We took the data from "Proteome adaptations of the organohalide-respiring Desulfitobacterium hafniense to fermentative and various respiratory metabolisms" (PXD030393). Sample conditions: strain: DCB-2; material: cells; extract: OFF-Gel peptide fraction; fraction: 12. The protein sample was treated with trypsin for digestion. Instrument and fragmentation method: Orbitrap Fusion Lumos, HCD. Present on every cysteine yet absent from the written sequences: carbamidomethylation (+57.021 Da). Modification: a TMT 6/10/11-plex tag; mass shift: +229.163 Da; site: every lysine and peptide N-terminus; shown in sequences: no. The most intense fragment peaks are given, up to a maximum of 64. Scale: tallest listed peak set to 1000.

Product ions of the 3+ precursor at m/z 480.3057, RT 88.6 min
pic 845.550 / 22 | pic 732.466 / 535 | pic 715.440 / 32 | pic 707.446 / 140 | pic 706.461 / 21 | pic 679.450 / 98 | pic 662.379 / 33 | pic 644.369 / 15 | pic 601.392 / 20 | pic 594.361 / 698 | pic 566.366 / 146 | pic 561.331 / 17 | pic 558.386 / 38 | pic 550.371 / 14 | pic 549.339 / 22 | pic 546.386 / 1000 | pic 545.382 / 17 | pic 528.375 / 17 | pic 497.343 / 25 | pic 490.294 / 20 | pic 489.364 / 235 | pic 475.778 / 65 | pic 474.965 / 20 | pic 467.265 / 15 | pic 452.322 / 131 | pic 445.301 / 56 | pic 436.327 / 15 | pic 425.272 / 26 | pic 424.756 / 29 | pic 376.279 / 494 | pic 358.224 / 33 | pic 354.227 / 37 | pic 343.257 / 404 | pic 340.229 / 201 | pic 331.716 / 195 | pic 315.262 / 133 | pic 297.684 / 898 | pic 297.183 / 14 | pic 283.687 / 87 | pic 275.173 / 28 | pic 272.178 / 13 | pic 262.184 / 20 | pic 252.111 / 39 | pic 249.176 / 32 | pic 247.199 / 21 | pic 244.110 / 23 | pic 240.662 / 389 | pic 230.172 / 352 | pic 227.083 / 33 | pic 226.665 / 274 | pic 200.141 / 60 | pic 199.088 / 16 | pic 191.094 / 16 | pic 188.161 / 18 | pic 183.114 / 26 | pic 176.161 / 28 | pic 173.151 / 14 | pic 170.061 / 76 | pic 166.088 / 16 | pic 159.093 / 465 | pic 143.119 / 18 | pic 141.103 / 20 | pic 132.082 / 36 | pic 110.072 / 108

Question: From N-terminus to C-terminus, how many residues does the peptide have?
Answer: Length: 8 residues.

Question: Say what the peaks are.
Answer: 376.28 -> y1, 489.36 -> y2, 546.39 -> y3, 732.47 -> y4, 845.55 -> y5, 343.26 -> b1, 240.66 -> b2++, 594.36 -> b3, 297.68 -> b3++, 707.45 -> b4, 354.23 -> b4++, 475.78 -> b6++, 528.38 -> y3-H2O, 715.44 -> y4-NH3, 358.22 -> y4-NH3++, 467.27 -> b6-NH3++, 315.26 -> a1, 452.32 -> a2, 566.37 -> a3, 679.45 -> a4, 244.11 -> int(WG), 252.11 -> int(HN), 110.07 -> imm H, 159.09 -> imm W, 230.17 -> cleaved tag

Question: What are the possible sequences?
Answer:
* LHNIWGLK - 99%

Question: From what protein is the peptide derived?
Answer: Carbamoyl phosphate synthase small chain (carA, B8FT11), residues 107 to 114.